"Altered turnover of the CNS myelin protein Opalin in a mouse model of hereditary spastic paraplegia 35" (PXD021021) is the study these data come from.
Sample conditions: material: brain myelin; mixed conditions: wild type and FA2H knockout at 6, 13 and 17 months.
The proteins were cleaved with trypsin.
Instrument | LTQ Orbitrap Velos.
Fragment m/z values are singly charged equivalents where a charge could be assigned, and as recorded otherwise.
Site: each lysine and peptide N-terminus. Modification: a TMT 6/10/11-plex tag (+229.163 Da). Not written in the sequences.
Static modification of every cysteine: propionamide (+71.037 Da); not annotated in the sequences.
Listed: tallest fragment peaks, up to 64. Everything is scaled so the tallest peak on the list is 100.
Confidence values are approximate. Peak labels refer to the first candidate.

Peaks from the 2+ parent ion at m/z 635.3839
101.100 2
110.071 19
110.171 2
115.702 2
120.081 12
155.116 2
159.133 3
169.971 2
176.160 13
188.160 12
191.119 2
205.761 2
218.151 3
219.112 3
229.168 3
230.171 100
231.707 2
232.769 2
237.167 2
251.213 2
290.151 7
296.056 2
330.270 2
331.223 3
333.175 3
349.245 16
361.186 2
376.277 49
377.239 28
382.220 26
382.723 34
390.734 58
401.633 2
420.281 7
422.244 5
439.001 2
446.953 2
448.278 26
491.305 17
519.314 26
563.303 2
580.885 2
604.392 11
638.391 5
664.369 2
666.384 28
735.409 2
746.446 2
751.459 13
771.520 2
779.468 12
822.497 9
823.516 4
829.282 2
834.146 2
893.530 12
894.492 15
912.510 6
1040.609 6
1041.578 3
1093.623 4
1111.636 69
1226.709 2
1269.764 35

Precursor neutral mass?
Subtract 1.00728 from the m/z and multiply the result by 2: 1268.753 Da.

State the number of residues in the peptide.
Its length is 7 residues.

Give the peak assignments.
230.171 intact tag | 376.277 y1 | 1269.764 precursor | 666.384 b4 | 377.239 b1 | 448.278 b2 | 519.314 b3 | 491.305 y2 | 349.245 a1 | 894.492 b6 | 751.459 y4 | 779.468 b5 | 893.530 y6 | 120.081 immonium F | 604.392 y3 | 822.497 y5 | 420.281 a2 | 290.151 internal AAF | 638.391 a4

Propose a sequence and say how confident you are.
FAAFIDK
Assignment confidence: confident
Other candidates: none in contention

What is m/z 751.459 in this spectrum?
At m/z 751.459 the ion is y4, which denotes the last 4 residues (FIDK), charge 1+.